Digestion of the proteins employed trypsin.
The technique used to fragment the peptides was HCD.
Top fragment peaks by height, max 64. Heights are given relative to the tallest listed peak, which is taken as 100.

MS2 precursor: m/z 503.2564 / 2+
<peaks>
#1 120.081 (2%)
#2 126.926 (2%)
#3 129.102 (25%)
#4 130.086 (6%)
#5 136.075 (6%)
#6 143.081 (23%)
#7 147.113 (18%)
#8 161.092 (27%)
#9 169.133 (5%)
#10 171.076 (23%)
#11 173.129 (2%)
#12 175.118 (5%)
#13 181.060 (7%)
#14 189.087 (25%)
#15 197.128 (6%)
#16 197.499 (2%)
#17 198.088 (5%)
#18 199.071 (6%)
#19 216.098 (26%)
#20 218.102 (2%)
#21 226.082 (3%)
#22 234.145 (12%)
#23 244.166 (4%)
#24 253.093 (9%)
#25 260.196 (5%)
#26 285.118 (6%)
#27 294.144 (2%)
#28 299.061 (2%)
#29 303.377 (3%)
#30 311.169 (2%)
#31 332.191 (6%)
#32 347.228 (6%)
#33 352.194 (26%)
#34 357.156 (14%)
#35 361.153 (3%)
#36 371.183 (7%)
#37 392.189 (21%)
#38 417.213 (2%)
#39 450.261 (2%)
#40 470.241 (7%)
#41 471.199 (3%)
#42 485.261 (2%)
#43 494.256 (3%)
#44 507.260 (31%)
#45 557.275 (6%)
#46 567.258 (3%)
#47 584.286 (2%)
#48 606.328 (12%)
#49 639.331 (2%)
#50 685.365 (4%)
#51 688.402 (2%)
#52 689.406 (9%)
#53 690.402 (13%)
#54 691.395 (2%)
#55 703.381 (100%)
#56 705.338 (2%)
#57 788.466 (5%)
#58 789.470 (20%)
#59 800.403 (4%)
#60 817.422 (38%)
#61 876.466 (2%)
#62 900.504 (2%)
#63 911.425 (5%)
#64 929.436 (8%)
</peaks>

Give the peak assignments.
y1 147.11, y2 234.15, y3 347.23, y4 507.26, y5 606.33, y6 703.38, y6++ 352.19, y7 817.42, b2 189.09, y1-H2O 129.10, y1-NH3 130.09, y6-H2O 685.37, y7-NH3 800.40, b2-H2O 171.08, b3-H2O 285.12, a2 161.09, int(PV-CO) 169.13, int(PV) 197.13, int(TN-H2O) 198.09, int(TN) 216.10, int(NPV) 311.17, int(PVC[+57.0215]) 357.16, int(C[+57.0215]LS) 361.15, int(PVC[+57.0215]L) 470.24, int(NPVC[+57.0215]) 471.20, int(PVC[+57.0215]LS) 557.28

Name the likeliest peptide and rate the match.
STNPVC[+57.0215]LSK (99%)

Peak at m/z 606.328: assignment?
The peak at m/z 606.328 belongs to y5, i.e. the last 5 residues (VCLSK), charge 1+.

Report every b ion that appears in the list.
b2.

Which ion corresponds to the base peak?
The identity of the m/z 703.381 peak is y6: the last 6 residues (PVCLSK), charge 1+.